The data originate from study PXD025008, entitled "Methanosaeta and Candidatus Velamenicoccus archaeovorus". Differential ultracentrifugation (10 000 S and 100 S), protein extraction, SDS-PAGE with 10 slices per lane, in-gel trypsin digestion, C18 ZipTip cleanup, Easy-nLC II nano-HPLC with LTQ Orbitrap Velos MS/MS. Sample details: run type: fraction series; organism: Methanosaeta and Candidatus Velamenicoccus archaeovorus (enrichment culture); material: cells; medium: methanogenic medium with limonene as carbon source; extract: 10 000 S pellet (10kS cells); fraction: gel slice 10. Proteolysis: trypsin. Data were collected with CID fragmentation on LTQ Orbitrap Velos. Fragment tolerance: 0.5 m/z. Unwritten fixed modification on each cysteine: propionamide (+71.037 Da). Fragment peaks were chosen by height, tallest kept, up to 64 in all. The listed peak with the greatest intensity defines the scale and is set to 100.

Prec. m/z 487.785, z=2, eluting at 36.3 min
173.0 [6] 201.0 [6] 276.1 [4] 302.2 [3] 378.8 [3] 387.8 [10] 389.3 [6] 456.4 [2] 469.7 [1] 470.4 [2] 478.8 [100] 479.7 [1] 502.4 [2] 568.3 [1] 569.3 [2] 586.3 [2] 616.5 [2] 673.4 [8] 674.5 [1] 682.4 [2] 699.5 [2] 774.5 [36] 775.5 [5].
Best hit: SLTGNILTR
Posterior probability: 99%
Molecular formula: C41H75N13O14; Backbone bonds with an ion: 5 of 8; Neutral mass: 973.555 Da
Peak annotations:
- y2, 276.1
- y3, 389.3
- y5, 616.5
- y6, 673.4
- y7, 774.5
- y7 2+, 387.8
- b2, 201.0
- b3, 302.2
- b6, 586.3
- b7, 699.5
- y7-H2O 2+, 378.8
- b6-H2O, 568.3
- b6-NH3, 569.3
- b7-NH3, 682.4
- a2, 173.0
- prec-H2O 2+, 478.8
- y6 13C, 674.5
- y7 13C, 775.5